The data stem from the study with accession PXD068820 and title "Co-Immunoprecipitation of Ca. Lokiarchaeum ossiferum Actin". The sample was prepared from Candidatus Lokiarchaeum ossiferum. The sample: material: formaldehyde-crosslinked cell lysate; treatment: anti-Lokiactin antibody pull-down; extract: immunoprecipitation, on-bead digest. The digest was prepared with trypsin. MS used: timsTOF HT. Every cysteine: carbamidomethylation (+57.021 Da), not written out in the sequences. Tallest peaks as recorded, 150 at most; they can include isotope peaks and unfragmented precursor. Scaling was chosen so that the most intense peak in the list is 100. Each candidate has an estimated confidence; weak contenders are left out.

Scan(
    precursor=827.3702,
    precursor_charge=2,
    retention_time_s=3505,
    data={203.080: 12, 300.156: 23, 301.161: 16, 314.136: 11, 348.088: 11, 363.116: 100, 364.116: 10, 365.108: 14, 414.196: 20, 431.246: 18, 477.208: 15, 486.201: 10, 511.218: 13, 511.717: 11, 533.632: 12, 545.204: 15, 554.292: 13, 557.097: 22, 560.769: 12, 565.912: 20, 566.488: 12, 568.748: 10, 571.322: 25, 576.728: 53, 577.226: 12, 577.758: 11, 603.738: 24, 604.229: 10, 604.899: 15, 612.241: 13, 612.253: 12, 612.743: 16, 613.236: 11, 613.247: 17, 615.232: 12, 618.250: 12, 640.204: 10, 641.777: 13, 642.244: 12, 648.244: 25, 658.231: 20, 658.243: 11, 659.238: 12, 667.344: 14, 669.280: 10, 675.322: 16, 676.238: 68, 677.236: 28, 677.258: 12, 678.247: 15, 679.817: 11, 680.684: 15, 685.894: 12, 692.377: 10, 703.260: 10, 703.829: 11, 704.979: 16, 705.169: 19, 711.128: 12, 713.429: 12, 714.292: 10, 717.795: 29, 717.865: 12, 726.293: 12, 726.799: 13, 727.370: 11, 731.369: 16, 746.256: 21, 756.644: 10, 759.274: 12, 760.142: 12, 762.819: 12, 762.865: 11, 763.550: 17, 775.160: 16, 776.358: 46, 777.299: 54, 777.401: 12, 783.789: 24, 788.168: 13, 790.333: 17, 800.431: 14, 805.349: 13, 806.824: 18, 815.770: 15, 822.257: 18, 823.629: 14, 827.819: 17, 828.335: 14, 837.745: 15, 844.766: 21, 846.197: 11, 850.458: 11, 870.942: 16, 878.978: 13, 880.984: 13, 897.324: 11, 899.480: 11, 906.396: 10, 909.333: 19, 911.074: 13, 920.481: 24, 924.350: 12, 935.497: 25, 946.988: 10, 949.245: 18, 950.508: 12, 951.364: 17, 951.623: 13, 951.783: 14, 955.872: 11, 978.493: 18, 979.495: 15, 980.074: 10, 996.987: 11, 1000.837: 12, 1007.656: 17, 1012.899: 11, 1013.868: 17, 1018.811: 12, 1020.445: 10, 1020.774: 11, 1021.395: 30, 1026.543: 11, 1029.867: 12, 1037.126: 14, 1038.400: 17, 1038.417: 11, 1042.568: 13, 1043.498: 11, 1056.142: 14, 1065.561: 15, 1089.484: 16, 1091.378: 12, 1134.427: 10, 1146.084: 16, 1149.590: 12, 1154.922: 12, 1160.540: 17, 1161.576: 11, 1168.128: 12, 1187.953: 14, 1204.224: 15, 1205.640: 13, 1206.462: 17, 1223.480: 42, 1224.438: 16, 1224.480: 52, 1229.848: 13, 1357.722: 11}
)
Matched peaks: 431.246 = y4+; 978.493 = y9+; 363.116 = b3+; 676.238 = b6+; 777.299 = b7+; 924.350 = b8+; 1038.400 = b9+; 1223.480 = b11+; 300.156 = y3-H2O+; 658.231 = b6-H2O+; 759.274 = b7-H2O+; 1021.395 = b9-NH3+; 1134.427 = b10-H2O+; 1206.462 = b11-NH3+; 648.244 = a6+; 314.136 = int PSE; 414.196 = int NALD; 477.208 = int TFNN; 364.116 = b3+ iso1; 659.238 = b6-H2O+ iso1; 677.236 = b6+ iso1; 979.495 = y9+ iso1; 1224.480 = b11+ iso1
Best hit: AMCPSETFNNALDAL
Confidence: probable, 90%
Modified residues: only the fixed ones
Chemical formula: C69H108N18O25S2
Calculated mass: 1652.7174 Da
Precursor mass error: +5.1 ppm
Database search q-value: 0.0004
From protein: Isocitrate dehydrogenase (NADP(+)) (NEF87_000071, A0ABY6HMJ4)
Location: 730-744
Organism: Candidatus Lokiarchaeum
Residues whose order the peaks leave open: A1-C3, P4-E6, N10-A11, L12-L15